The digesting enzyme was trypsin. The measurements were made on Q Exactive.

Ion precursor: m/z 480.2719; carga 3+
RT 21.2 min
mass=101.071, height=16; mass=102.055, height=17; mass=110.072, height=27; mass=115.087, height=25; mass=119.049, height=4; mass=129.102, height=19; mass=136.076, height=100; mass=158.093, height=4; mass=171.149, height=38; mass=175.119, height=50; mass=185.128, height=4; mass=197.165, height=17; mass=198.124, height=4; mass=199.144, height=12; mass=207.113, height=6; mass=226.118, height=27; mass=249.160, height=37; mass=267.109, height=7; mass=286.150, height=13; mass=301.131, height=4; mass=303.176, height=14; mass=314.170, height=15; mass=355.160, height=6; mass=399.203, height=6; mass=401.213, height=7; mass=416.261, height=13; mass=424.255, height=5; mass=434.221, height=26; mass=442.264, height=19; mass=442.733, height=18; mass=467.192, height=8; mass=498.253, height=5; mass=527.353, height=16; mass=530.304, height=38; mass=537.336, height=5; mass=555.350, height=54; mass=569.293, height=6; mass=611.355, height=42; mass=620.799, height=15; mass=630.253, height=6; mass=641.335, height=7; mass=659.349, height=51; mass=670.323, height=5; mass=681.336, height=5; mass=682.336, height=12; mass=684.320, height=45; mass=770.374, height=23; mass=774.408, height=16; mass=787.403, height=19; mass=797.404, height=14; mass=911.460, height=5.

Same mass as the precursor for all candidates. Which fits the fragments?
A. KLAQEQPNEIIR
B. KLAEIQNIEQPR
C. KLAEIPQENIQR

Best fit: C

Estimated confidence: 0.99
Peak assignments: 101.07 is Q immonium, 102.06 is E immonium, 158.09 is y1-NH3, 175.12 is y1, 286.15 is y2-NH3, 303.18 is y2, 314.17 is int. LAE, 355.16 is int. PQE, 416.26 is y3, 424.26 is b4-H2O, 434.22 is y7-NH3++, 442.26 is b4, 442.73 is y7++, 527.35 is a5, 530.30 is y4, 537.34 is b5-H2O, 555.35 is b5, 641.34 is y5-H2O, 659.35 is y5, 770.37 is y6-NH3, 787.40 is y6